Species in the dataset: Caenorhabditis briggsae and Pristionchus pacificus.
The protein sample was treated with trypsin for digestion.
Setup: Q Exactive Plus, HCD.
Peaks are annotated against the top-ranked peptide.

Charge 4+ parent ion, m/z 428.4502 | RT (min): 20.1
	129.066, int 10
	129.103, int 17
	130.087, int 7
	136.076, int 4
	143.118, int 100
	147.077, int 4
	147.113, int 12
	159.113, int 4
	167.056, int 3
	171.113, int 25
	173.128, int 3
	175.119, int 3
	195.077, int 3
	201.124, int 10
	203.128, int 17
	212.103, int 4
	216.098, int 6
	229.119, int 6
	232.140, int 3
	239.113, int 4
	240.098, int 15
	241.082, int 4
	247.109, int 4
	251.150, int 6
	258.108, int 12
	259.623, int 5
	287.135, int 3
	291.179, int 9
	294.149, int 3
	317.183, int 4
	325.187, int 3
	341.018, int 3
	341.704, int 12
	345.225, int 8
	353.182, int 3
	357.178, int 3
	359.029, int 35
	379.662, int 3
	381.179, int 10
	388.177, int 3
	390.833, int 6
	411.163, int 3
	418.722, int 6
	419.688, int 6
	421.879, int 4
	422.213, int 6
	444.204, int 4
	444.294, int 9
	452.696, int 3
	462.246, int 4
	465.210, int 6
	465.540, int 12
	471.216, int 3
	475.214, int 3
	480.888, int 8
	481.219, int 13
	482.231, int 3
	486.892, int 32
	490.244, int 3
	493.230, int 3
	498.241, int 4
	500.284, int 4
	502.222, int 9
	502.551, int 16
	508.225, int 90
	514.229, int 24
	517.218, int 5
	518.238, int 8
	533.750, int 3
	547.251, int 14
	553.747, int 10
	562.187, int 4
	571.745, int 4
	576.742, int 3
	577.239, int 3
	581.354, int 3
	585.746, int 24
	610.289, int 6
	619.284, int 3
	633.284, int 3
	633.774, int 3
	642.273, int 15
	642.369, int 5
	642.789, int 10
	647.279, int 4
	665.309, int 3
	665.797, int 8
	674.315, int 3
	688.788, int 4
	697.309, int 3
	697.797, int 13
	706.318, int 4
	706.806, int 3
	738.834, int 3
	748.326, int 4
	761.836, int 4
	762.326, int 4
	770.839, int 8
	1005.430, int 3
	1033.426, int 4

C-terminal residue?
Lysine, symbol K.

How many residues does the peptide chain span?
Length: 14 residues.

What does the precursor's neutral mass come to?
By the relation M = (m/z − 1.00728) × 4, M is 1709.772 Da.

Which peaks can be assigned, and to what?
y1 +K = 147.113, y2 +M(ox) = 294.149, y3 +S = 381.179, y4 +H = 518.238, y4 2+ = 259.623, y5 +E = 647.279, y6 2+ +Q = 388.177, y7 2+ +E = 452.696, y8 +E = 1033.426, y8 2+ = 517.218, y9 2+ +H = 585.746, y9 3+ = 390.833, y11 2+ +QL = 706.318, y11 3+ = 471.216, y12 2+ +E = 770.839, y12 3+ = 514.229, y13 3+ +V = 547.251, b2 +AV = 171.113, b11 3+ = 444.204, y1-H2O = 129.103, y1-NH3 = 130.087, y3-CH4SO = 317.183, y6-NH3 2+ = 379.662, y9-CH4SO 2+ = 553.747, y9-H2O 2+ = 576.742, y9-NH3 2+ = 577.239, y10-H2O 2+ = 633.284, y10-NH3 2+ = 633.774, y11-CH4SO 2+ = 674.315, y11-H2O 2+ = 697.309, y12-CH4SO 2+ = 738.834, y12-H2O 2+ = 761.836, y12-NH3 2+ = 762.326, a2 = 143.118, internal VEQ = 357.178

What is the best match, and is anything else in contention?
{"AVEQLHEEQEHSM(ox)K": 0.99}

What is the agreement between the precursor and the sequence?
Calculated m/z 428.4493 implies an error of +2.2 ppm.

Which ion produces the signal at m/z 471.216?
For m/z 471.216, the assignment is y11 3+: the last 11 residues (QLHEEQEHSMK), charge 3+.

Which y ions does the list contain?
y1, y2, y3, y4, y5, y6, y7, y8, y9, y11, y12 and y13.